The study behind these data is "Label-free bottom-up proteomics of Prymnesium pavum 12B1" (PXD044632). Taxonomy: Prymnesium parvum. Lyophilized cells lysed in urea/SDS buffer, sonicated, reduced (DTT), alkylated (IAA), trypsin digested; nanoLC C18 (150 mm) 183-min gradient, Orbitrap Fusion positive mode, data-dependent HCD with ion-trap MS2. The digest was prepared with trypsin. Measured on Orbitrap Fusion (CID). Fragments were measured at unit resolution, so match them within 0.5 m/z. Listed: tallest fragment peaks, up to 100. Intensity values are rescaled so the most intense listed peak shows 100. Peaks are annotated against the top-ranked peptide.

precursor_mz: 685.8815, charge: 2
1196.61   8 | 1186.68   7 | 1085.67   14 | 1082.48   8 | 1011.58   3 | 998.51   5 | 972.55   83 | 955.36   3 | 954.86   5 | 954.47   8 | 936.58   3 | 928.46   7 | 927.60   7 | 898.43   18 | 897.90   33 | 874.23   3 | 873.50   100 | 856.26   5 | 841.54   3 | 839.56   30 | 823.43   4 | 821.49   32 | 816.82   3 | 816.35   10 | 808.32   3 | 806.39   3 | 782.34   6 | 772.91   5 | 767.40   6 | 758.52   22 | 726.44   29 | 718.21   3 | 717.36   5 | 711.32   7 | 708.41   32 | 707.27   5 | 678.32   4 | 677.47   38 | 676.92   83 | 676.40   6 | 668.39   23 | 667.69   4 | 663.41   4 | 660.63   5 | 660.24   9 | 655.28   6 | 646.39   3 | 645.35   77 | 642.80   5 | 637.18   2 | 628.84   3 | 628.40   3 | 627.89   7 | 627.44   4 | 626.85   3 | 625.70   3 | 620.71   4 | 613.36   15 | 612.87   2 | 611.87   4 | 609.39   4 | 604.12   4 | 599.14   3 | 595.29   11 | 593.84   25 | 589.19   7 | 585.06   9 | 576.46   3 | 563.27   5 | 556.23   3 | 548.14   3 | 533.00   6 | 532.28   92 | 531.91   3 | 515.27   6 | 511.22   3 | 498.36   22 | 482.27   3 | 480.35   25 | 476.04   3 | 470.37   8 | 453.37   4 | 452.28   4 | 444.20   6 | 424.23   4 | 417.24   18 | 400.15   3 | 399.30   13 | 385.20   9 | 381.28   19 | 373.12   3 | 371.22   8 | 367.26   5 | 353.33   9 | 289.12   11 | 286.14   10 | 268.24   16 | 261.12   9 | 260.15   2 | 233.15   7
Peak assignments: y(2) = 289.12 | y(3) = 417.24 | y(4) = 532.28 | y(5) = 645.35 | y(6) = 758.52 | y(7) = 873.50 | y(8) = 972.55 | y(9) = 1085.67 | y(10) = 1186.68 | y(10)++ = 593.84 | b(3) = 286.14 | b(4) = 399.30 | b(5) = 498.36 | b(6) = 613.36 | b(7) = 726.44 | b(8) = 839.56 | b(11) = 1196.61 | y(4)-NH3 = 515.27 | y(5)-H2O = 627.44 | y(10)-H2O++ = 585.06 | b(3)-H2O = 268.24 | b(4)-H2O = 381.28 | b(5)-H2O = 480.35 | b(6)-H2O = 595.29 | b(7)-H2O = 708.41 | b(8)-H2O = 821.49 | b(9)-H2O = 936.58 | a(5) = 470.37 | b(9) or y(8)-H2O = 954.47 | precursor-H2O++ = 676.92 | y(5) iso1 = 646.39
Top candidate: LATIVDIIDQNR
Conf.: 99%
Chemical formula: C59H103N17O20 | Theoretical neutral mass: 1369.7565 Da | Mass error: -5.9 ppm | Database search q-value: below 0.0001 | Source protein: Ribosomal protein L14e domain-containing protein (AB1Y20_003749, A0AB34J7U6) | Neutral mass: 1369.748 Da